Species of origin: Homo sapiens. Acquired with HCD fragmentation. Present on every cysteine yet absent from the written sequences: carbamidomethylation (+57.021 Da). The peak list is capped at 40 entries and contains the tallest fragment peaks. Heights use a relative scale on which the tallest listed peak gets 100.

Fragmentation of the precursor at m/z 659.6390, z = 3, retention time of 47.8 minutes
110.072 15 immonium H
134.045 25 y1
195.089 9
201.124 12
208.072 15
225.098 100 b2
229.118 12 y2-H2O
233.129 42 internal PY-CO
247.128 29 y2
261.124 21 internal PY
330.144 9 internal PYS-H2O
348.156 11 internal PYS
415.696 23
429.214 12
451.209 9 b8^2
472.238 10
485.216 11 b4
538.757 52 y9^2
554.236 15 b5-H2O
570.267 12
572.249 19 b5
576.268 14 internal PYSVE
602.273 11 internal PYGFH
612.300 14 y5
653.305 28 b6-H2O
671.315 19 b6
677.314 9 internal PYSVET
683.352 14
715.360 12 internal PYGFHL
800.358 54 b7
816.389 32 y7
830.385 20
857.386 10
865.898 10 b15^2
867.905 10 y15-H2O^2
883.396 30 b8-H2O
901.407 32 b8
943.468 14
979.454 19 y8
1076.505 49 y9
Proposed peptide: SHPYSVETPYGFHLDLD
Probability: 0.99
Other possibilities: none
Modifications: none; Formula: C91H125N21O29; Theoretical neutral mass: 1975.8952 Da; Mass error: -0.0 ppm; Intensity explained: 83%; Bonds covered: 11 of 16; From protein: KN motif and ankyrin repeat domain-containing protein 4 (KANK4, Q5T7N3); Species: Homo sapiens; Order not fixed by the main ion series: S1-H2, P3-Y4, G11-F12, H13-D15